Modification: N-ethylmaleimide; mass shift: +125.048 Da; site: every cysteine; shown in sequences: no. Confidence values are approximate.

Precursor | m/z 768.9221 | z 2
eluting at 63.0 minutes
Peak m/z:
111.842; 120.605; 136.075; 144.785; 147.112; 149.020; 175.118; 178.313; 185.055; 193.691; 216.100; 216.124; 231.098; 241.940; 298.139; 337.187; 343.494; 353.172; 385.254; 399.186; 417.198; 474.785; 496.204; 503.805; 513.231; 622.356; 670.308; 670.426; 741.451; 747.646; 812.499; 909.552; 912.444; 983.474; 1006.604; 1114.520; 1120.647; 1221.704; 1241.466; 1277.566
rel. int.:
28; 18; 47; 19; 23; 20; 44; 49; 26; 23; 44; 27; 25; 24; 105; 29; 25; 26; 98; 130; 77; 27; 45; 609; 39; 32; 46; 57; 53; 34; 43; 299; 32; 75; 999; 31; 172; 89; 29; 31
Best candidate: DSITNPPAATALPIR
Estimated confidence: 99%
Modifications: none
Elemental formula: C67H113N19O22
Bonds covered: 8 of 14
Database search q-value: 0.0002
Organism: Rhodotorula toruloides
Observed mass: 1535.830 Da
Residues whose order the peaks leave open: D1-I3, T10-L12, P13-I14
Peak assignments:
175.118  y1
385.254  y3
670.426  y6
812.499  y8
909.552  y9
1006.604  y10
503.805  y10^2
1120.647  y11
1221.704  y12
417.198  b4
185.055  b2-H2O
298.139  b3-H2O
399.186  b4-H2O
513.231  b5-H2O
337.187  int. PPAA

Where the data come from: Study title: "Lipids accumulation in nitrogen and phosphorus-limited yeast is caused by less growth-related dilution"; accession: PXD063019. The study's record names Yarrowia lipolytica and Rhodotorula toruloides. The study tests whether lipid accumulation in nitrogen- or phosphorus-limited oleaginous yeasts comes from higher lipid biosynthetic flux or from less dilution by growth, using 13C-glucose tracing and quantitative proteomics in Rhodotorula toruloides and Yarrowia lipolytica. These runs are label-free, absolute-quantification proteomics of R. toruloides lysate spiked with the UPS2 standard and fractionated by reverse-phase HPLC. The digestion used trypsin. Fragmentation by HCD.